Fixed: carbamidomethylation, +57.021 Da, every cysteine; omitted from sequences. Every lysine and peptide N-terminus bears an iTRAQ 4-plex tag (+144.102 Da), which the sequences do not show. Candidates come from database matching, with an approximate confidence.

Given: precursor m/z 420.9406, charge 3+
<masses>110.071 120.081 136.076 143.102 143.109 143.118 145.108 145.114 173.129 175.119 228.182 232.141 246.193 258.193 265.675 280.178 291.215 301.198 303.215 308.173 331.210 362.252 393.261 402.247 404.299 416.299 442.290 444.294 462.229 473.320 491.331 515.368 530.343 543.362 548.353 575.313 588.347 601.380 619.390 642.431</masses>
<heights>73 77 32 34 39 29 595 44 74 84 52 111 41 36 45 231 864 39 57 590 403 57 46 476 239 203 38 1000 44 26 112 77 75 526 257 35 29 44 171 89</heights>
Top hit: SVLVVAGSLK
How sure: 99%
Calculated mass: 1259.8057 Da
Precursor mass error: -4.5 ppm
Explained intensity: 69%
Cleavages seen: 9 of 9
Precursor neutral mass: 1259.800 Da
Order not fixed by the main ion series: none
Peak identities:
ion	m/z
intact tag	145.108
b1	232.141
y4-H2O²⁺	265.675
y1	291.215
a2	303.215
b2	331.210
y2	404.299
a3	416.299
b3	444.294
y3-H2O	473.320
y3	491.331
a4	515.368
y4-H2O	530.343
b4	543.362
y4	548.353
y5-H2O	601.380
y5	619.390
b5	642.431

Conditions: The sample is from Mus musculus. Recorded for this sample: material: sperm; itraq mix: Cmtm4 knockout and wild type. For digestion, trypsin was used. Mass spectrometer used: Q Exactive.